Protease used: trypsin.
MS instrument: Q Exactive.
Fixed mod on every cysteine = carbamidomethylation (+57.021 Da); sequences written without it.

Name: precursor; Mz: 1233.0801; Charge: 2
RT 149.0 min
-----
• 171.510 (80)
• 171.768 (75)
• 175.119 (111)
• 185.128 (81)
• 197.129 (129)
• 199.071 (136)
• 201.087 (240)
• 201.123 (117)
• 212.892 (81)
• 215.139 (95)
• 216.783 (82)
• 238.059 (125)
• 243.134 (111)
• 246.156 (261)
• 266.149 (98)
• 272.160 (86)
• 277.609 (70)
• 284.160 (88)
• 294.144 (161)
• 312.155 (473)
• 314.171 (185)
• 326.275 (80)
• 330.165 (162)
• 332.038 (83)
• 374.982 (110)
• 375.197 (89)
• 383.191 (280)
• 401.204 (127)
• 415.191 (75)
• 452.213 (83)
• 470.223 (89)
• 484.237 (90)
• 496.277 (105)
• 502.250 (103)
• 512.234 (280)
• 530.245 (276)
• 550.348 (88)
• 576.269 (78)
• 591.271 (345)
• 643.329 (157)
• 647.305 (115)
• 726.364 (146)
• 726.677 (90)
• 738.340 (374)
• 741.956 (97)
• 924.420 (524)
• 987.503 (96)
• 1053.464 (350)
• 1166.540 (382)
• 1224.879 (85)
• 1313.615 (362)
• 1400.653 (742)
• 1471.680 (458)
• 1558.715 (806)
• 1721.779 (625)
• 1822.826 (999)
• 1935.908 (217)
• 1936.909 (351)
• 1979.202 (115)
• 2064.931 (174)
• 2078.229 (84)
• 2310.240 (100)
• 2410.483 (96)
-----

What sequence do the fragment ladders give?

The neutral mass of the precursor (m/z 1233.0801, 2+) is 2464.146 Da.

Start at 19.018 (water plus a proton) and follow the y series from the C-terminus:
y1 175.119: +156.101 = R
y2 246.156: +71.037 = A
y3 375.197: +129.041 = E
y5 591.271: +216.074 = a gap, perhaps D + T, or E + S
y6 738.340: +147.069 = F
y7 924.420: +186.080 = W
y8 1053.464: +129.044 = E
y9 1166.540: +113.076 = L/I
y10 1313.615: +147.075 = F
y11 1400.653: +87.038 = S
y12 1471.680: +71.027 = A
y13 1558.715: +87.035 = S
y14 1721.779: +163.064 = Y
y15 1822.826: +101.047 = T
y16 1935.908: +113.082 = L/I
Step from the final y ion to the whole peptide (MH+): 529.24 = a gap, not read here

b-ion ladder, read starting at the N-terminus, from a single proton (1.007):
b ion 330.165: +329.158 = a gap, not read here
b ion 401.204: +71.039 = A
b ion 530.245: +129.041 = E
b ion 643.329: +113.084 = L/I

The steps fix <329.158>AELTYSASFLEWF<216.074>EAR, where a mass stands for residues that they leave open. L = Leu or Ile.

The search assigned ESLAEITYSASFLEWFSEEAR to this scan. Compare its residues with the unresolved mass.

- ESL: calculated 329.159, observed 329.158
- SE: calculated 216.075, observed 216.074
Total: 2464.143 Da calculated, 2464.146 Da from the precursor.

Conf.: 99%
Fragment ions: 1822.826 is y15, 1558.715 is y13, 1400.653 is y11, 1721.779 is y14, 924.420 is y7, 312.155 is b3-H2O, 1471.680 is y12, 1166.540 is y9, 738.340 is y6, 1313.615 is y10, 1936.909 is y16 isotope, 1053.464 is y8, 591.271 is y5, 383.191 is b4-H2O, 512.234 is b5-H2O, 530.245 is b5, 246.156 is y2, 201.087 is int AE, 1935.908 is y16, 314.171 is int LAE, 330.165 is b3, 643.329 is b6, 726.364 is b7-H2O, 199.071 is b2-H2O, 197.129 is int IT-H2O, 401.204 is b4, 201.123 is int SL, 243.134 is int EI, 175.119 is y1, 502.250 is a5, 215.139 is int IT, 375.197 is y3, 272.160 is int SLA, 185.128 is int LA